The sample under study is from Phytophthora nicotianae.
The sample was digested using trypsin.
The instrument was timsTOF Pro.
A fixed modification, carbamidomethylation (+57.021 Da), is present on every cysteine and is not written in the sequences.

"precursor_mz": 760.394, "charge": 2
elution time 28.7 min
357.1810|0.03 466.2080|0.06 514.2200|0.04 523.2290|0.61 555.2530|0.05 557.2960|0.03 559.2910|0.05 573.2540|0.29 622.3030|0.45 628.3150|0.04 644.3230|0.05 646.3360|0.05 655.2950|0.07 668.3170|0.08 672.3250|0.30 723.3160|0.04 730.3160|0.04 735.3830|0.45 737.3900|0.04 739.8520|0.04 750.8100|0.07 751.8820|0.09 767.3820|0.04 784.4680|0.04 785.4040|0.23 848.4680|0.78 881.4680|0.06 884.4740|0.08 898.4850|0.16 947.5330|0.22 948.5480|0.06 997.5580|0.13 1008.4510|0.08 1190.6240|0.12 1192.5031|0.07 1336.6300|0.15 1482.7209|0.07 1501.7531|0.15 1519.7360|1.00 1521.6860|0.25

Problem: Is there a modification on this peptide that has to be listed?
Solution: Yes - oxidation on M12.

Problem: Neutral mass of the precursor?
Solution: The neutral mass is 1518.773 Da, from (m/z − 1.00728) × 2.

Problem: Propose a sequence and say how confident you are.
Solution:
1. SEINEVILVGGM[Oxidation]SR, high, 99%

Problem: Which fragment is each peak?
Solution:
848.47  y8
523.23  y5
622.30  y6
735.38  y7
672.33  b6
573.25  b5
785.40  b7
947.53  y9
898.49  b8
997.56  b9
1190.62  y11
751.88  prec-NH3++
655.30  b6-NH3
881.47  b8-NH3
466.21  y4
644.32  a6
784.47  y8-CH4SO

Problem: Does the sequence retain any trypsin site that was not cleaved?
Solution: Missed cleavages: none.

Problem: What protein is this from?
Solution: Chaperone dnaK (AM587_10010429, W2HXT6), residues 350 to 363; it is shared, with other genes numbering 1.

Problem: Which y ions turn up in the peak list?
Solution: y4, y5, y6, y7, y8, y9 and y11.

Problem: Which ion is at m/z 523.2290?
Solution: The ion y5 accounts for m/z 523.2290: the last 5 residues (GGMSR), charge 1+.